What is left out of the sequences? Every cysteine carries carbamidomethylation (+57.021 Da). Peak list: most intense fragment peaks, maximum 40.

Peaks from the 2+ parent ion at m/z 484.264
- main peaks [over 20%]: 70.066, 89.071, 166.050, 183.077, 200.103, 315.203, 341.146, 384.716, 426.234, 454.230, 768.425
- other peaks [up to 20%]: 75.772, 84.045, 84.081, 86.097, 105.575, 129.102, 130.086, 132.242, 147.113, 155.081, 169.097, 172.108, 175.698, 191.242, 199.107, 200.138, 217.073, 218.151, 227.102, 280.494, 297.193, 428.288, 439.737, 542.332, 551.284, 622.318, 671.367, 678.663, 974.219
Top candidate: AQPENIPAK
Probability correct: 0.99
Also possible: none
Mods: none
Theoretical neutral mass: 966.5134 Da
Intensity explained: 78%
Bonds covered: 7 of 8
Source protein: Collagen alpha-2(I) chain (COL1A2, P08123)
Residues: 1206-1214
Neutral mass: 966.513 Da
Order not fixed by the main ion series: A1-Q2
Marked peaks:
70.07 → imm P
84.05 → imm E-H2O
84.08 → imm K-NH3
86.10 → imm L/I
129.10 → y1-H2O
130.09 → y1-NH3
147.11 → y1
169.10 → int(PA)
172.11 → a2
183.08 → b2-NH3
199.11 → int(PE-CO)
200.10 → b2
200.14 → y2-H2O
218.15 → y2
227.10 → int(PE)
297.19 → y3-H2O
315.20 → y3
341.15 → int(PEN)
384.72 → y7 2+
428.29 → y4
439.74 → y8-H2O 2+
454.23 → int(PENI)
542.33 → y5
551.28 → int(PENIP)
622.32 → int(PENIPA)
671.37 → y6
768.43 → y7

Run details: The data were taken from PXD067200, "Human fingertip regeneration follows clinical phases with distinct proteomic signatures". Organism of origin: Homo sapiens. Experimental condition: material: wound fluid; clinical group: fingertip amputation wound; treatment: silicone finger cap. The protease used was trypsin. Instrument = Q Exactive HF.